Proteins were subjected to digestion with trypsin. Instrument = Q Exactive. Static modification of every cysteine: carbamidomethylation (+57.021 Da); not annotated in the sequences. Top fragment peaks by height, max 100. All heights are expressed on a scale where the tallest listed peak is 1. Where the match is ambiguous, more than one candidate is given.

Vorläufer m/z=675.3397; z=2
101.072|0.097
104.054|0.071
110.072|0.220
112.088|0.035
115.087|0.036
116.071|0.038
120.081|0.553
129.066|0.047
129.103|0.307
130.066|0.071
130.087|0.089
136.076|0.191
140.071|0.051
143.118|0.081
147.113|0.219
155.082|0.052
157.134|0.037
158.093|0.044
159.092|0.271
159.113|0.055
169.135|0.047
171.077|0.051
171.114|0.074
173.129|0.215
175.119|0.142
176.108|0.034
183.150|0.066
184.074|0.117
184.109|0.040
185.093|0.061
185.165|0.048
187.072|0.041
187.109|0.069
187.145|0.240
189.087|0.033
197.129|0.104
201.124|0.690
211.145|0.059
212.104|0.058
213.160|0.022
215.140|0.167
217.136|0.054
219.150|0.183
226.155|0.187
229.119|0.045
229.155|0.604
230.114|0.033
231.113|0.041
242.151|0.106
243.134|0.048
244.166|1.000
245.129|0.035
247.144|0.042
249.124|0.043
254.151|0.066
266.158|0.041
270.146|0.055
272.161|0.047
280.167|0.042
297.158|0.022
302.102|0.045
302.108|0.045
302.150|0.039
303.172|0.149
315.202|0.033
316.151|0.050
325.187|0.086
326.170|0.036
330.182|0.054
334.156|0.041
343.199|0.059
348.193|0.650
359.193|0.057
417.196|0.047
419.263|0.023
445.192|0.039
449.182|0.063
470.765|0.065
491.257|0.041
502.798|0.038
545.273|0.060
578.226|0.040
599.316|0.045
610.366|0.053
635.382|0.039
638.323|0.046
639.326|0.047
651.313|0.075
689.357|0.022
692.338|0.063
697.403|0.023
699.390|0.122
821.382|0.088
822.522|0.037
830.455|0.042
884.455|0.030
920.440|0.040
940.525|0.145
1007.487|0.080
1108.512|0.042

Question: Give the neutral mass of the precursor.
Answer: Take the m/z, subtract 1.00728, multiply what remains by 2, and you get 1348.665 Da.

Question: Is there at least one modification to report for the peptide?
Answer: Modifications to report: none.

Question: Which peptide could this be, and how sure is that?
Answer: AGLTSVEFWDPK
Match confidence: near certain

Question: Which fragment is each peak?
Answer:
mz,ion
244.166,y2
120.081,F immonium
129.103,y1-H2O
159.092,W immonium
147.113,y1
226.155,y2-H2O
242.151,b3
101.072,a2
130.087,y1-NH3
821.382,y6
325.187,b4-H2O
1007.487,y8
254.151,int(GLT-H2O)
692.338,y5
449.182,int(FWD)
545.273,y4
343.199,b4
359.193,y3
316.151,int(SVE)
417.196,int(TSVE)
272.161,int(GLT)
129.066,b2
578.226,int(EFWD)
920.440,y7
315.202,a4

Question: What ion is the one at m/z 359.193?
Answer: The peak at m/z 359.193 comes from y3, that is, the last 3 residues (DPK), charge 1+.

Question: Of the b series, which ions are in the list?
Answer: b2, b3 and b4.

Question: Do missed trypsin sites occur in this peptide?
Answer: Missed cleavages: none.

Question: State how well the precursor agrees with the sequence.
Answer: That is an error of -1.1 ppm, since the calculated m/z is 675.3404.